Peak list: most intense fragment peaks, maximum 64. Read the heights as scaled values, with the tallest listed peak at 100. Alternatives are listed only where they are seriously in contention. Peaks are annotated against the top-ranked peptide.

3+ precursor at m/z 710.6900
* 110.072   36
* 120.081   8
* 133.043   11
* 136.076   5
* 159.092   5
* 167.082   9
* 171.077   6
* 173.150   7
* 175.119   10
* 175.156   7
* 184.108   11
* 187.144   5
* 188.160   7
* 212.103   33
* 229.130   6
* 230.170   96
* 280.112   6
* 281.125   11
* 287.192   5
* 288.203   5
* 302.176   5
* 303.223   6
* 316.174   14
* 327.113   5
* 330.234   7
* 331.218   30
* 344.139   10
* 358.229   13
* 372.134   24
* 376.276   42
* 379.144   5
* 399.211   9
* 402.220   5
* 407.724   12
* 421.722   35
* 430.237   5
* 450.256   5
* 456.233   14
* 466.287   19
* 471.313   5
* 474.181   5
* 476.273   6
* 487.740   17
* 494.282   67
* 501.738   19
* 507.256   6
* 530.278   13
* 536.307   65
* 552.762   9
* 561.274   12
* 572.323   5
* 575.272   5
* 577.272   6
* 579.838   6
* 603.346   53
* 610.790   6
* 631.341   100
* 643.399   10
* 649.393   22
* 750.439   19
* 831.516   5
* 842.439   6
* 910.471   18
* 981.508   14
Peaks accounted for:
- H immonium, 110.072
- F immonium, 120.081
- C(cam) immonium, 133.043
- Y immonium, 136.076
- int(PN-CO), 184.108
- int(PN), 212.103
- whole tag, 230.170
- a1, 303.223
- b3^2, 316.174
- b1, 331.218
- int(PNC(cam)), 372.134
- y1, 376.276
- int(C(cam)FA), 379.144
- b5^2, 421.722
- a2, 466.287
- b2-H2O, 476.273
- b2, 494.282
- b6^2, 501.738
- y2, 536.307
- b7^2, 575.272
- a3, 603.346
- b8^2, 610.790
- b3, 631.341
- y3, 649.393
- y4, 750.439
- b5, 842.439
- y5, 910.471
- y6, 981.508
Peptide matches:
1. (tmt)-TYHPNC(cam)FAC(cam)TIC(cam)K(tmt) (90%)
Modified residues: a TMT 6/10/11-plex tag on the N-terminus, carbamidomethylation on C6, carbamidomethylation on C9, carbamidomethylation on C12 and a TMT 6/10/11-plex tag on K13 | Formula: C87[13C]8H146N22[15N]2O25S3 | Monoisotopic mass: 2129.0262 Da | Mass error: +10.3 ppm | Cleavages seen: 11 of 12 | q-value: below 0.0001 | Neutral mass: 2129.048 Da

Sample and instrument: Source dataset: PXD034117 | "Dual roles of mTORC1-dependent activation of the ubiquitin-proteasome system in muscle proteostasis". organism=Mus musculus. Sample details: material: skeletal muscle. Proteins were proteolysed with trypsin. Data acquired on Q Exactive HF.